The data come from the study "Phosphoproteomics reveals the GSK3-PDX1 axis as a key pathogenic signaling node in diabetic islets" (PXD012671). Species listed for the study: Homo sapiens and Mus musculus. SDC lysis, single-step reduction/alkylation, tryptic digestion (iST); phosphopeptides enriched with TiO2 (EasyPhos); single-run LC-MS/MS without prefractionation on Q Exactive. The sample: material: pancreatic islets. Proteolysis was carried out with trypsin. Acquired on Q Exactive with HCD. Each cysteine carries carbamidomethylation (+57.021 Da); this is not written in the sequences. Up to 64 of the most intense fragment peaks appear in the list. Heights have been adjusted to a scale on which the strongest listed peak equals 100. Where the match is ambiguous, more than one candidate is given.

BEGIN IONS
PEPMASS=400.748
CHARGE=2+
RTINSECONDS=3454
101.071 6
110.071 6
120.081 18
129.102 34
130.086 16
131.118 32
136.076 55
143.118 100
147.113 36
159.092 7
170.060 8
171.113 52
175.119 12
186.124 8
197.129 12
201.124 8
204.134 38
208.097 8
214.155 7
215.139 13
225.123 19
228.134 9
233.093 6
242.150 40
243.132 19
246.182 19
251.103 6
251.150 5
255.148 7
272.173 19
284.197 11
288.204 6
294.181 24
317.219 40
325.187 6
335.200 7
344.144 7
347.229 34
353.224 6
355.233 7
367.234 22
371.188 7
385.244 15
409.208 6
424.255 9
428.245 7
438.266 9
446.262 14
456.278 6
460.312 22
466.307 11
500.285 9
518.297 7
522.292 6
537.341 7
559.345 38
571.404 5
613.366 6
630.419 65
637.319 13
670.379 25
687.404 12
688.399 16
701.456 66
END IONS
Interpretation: LQIELGK, probability 0.90
Chemical formula: C36H65N9O11
Explained intensity: 30%
Neutral mass: 799.481 Da
Peaks accounted for: 101.071 immonium Q, 129.102 y1-H2O, 130.086 y1-NH3, 147.113 y1, 186.124 y2-H2O, 204.134 y2, 214.155 a2, 225.123 b2-NH3, 242.150 b2, 317.219 y3, 335.200 y6-H2O++, 355.233 b3, 446.262 y4, 559.345 y5, 670.379 y6-NH3, 687.404 y6